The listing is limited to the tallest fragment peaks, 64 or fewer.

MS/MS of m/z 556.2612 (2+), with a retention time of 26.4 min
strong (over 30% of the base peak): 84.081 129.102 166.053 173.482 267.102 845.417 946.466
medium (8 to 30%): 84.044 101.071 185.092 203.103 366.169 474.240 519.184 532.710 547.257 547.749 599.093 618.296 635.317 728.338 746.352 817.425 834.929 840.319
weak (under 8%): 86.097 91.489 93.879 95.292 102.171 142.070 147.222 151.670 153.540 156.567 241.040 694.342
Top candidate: KVMDGSQVTM[+15.9949] (almost certain)
Formula: C44H78N12O17S2; Mass error: +2.6 ppm; Bond coverage: 5 of 9; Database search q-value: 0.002; Taxon: Homo sapiens; Stretches of unproven order: K1-D4, G5-S6
Peak assignments:
- 84.04: imm Q-NH3
- 84.08: imm K-NH3
- 101.07: imm Q
- 166.05: y_1
- 203.10: y_2-CH4SO
- 267.10: y_2
- 366.17: y_3
- 474.24: b_4
- 547.26: parent-H2O++
- 547.75: parent-NH3++
- 618.30: b_6
- 728.34: b_7-H2O
- 746.35: b_7
- 817.43: a_8
- 845.42: b_8
- 946.47: b_9

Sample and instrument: This one is from Homo sapiens. The workflow contained no protease digestion step. The spectra come from Orbitrap Fusion, and fragmentation was by HCD.